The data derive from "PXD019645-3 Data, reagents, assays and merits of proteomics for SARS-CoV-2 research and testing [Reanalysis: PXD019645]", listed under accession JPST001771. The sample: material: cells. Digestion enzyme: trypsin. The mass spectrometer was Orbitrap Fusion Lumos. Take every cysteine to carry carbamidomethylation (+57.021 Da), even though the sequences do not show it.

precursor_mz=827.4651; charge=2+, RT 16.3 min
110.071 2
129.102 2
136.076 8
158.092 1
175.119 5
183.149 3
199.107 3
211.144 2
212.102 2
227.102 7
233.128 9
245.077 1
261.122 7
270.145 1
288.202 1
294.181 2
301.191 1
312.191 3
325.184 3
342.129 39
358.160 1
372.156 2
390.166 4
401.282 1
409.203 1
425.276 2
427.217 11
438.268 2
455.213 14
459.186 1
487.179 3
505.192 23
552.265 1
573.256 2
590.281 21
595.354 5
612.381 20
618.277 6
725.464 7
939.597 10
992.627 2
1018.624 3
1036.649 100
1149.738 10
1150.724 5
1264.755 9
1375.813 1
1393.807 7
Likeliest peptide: YPEDLPITLPNLLR
Reliability: 99%
Lower-ranked matches: none
Mods: none
Formula: C77H124N18O22
Calculated mass: 1652.9138 Da
Mass error: +1.1 ppm
Cleavages seen: 10 of 13
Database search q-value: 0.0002
Measured neutral mass: 1652.916 Da
Order not shown by the fragments: Y1-P2, I7-T8, P10-N11
Ions assigned:
175.119  y(1)
288.202  y(2)
401.282  y(3)
612.381  y(5)
725.464  y(6)
939.597  y(8)
1036.649  y(9)
1149.738  y(10)
1264.755  y(11)
1393.807  y(12)
261.122  b(2)
390.166  b(3)
505.192  b(4)
618.277  b(5)
158.092  y(1)-NH3
595.354  y(5)-NH3
1018.624  y(9)-H2O
372.156  b(3)-H2O
487.179  b(4)-H2O
233.128  a(2)
590.281  a(5)
183.149  int(LP-CO)
199.107  int(PE-CO)
211.144  int(LP)
212.102  int(PN)
227.102  int(PE)
245.077  int(ED)
294.181  int(PIT-H2O)
312.191  int(PIT)
325.184  int(LPN)
342.129  int(PED)
358.160  int(EDL)
425.276  int(LPIT)
438.268  int(LPNL)
455.213  int(PEDL)
552.265  int(PEDLP)
136.076  Y immonium